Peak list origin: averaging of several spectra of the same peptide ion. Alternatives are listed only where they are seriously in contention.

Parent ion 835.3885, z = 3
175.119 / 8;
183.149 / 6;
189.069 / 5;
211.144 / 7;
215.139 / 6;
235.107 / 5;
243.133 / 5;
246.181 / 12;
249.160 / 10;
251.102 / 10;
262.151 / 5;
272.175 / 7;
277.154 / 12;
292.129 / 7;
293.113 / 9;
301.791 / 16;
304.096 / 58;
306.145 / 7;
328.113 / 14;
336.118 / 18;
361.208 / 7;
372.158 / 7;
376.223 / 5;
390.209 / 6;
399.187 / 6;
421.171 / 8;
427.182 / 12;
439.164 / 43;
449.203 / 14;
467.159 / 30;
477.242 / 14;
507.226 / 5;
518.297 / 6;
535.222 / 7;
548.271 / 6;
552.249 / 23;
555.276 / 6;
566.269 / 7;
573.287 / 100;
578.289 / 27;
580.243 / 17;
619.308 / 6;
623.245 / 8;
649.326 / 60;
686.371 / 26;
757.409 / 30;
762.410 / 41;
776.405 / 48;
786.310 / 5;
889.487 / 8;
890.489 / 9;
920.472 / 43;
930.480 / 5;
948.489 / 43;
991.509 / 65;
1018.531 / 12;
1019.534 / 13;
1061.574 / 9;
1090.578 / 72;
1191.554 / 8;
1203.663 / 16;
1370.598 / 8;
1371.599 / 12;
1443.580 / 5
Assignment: GAYEMAYSQQENALWLATSQSR, 0.80; GAYEMAYSQQENALWIATSQSR, 0.15
What each peak is for the first candidate:
175.119 / 8 y1;
183.149 / 6 ?;
189.069 / 5 ?;
211.144 / 7 ?;
215.139 / 6 ?;
235.107 / 5 ?;
243.133 / 5 ?;
246.181 / 12 ?;
249.160 / 10 ?;
251.102 / 10 ?;
262.151 / 5 y2;
272.175 / 7 ?;
277.154 / 12 ?;
292.129 / 7 b3;
293.113 / 9 ?;
301.791 / 16 ?;
304.096 / 58 ?;
306.145 / 7 ?;
328.113 / 14 ?;
336.118 / 18 ?;
361.208 / 7 ?;
372.158 / 7 ?;
376.223 / 5 ?;
390.209 / 6 y3;
399.187 / 6 ?;
421.171 / 8 b4;
427.182 / 12 ?;
439.164 / 43 ?;
449.203 / 14 ?;
467.159 / 30 ?;
477.242 / 14 y4;
507.226 / 5 internal-YSQQ;
518.297 / 6 ?;
535.222 / 7 ?;
548.271 / 6 ?;
552.249 / 23 ?;
555.276 / 6 ?;
566.269 / 7 ?;
573.287 / 100 ?;
578.289 / 27 y5;
580.243 / 17 ?;
619.308 / 6 ?;
623.245 / 8 b6;
649.326 / 60 y6;
686.371 / 26 ?;
757.409 / 30 ?;
762.410 / 41 y7;
776.405 / 48 ?;
786.310 / 5 b7;
889.487 / 8 ?;
890.489 / 9 ?;
920.472 / 43 ?;
930.480 / 5 y8-H2O;
948.489 / 43 y8;
991.509 / 65 ?;
1018.531 / 12 ?;
1019.534 / 13 ?;
1061.574 / 9 y9;
1090.578 / 72 ?;
1191.554 / 8 ?;
1203.663 / 16 ?;
1370.598 / 8 ?;
1371.599 / 12 ?;
1443.580 / 5 b13

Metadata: Sample organism: Escherichia coli. For these spectra the fragmentation method was HCD.